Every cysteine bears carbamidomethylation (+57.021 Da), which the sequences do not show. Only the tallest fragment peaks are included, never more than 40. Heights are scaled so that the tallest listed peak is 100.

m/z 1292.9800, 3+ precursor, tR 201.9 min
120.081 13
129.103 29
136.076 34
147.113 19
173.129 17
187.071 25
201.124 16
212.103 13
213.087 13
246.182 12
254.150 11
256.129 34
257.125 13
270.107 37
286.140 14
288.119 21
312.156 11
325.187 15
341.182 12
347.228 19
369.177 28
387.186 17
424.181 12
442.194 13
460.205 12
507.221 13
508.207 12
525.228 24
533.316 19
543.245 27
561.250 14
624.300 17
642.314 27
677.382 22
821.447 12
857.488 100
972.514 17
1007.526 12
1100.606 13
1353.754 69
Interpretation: SSVGETVYGGSDELSDDITQQQLLPGVKDPNLWTVK picked at isotope +1 - fairly confident
PTMs: none | Calculated monoisotopic mass: 3874.9113 Da | Matched intensity: 82% | Source protein: Transcription elongation factor SPT5 (SUPT5H, O00267) | Position in protein: 148-183 | Protein's organism: Homo sapiens | Neutral mass: 3875.918 Da (M+1 peak) | Residues whose order the peaks leave open: S1-E5, V7-L24, P25-V27, P30-L32
Fragment assignments:
y1-H2O: 129.103
immonium Y: 136.076
y1: 147.113
int(TV-CO): 173.129
int(GE): 187.071
int(TV): 201.124
int(PN): 212.103
int(DP): 213.087
y2: 246.182
int(PGV): 254.150
b3-H2O: 256.129
int(QQ): 257.125
int(GET-H2O): 270.107
int(VGE): 286.140
int(GET): 288.119
int(PNL): 325.187
int(KDP): 341.182
y3: 347.228
int(VGET): 387.186
b5-H2O: 442.194
b5: 460.205
y4: 533.316
b6-H2O: 543.245
b6: 561.250
b7-H2O: 642.314
y12^2+: 677.382
y7: 857.488
y8: 972.514
y9: 1100.606
y12: 1353.754

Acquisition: The sample was taken from Homo sapiens. Experimental condition: material: peripheral blood mononuclear cells; treatment: untreated control; extract: nuclear proteins; method: Q Exactive LC-MS/MS. Protease used: trypsin. Ions fragmented via HCD.